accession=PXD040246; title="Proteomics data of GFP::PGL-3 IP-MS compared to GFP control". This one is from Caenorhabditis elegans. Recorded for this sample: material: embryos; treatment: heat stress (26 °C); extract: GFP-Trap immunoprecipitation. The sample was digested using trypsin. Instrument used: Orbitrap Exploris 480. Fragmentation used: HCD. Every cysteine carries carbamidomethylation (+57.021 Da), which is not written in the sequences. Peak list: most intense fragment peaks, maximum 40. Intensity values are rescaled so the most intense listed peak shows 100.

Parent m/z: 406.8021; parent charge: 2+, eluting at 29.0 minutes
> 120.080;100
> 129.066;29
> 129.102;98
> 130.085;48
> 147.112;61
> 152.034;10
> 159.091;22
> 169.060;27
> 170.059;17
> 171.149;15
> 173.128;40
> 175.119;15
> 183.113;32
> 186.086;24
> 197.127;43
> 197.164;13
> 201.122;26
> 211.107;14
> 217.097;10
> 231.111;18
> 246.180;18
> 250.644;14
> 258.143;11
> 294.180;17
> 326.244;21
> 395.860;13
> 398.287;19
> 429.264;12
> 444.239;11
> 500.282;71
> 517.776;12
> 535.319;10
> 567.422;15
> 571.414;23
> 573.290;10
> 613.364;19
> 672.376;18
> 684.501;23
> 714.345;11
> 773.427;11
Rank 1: KLVLIVK
Estimated confidence: 45%
Alternatives: KLVILVK, 45%
Leucine and isoleucine cannot be told apart here.
Peak assignments (top candidate): y1-H2O = 129.102, y1-NH3 = 130.085, y1 = 147.112, y2 = 246.180, internal LVL = 326.244, p-NH3(2+) = 398.287, b5 = 567.422, y5 = 571.414, y6 = 684.501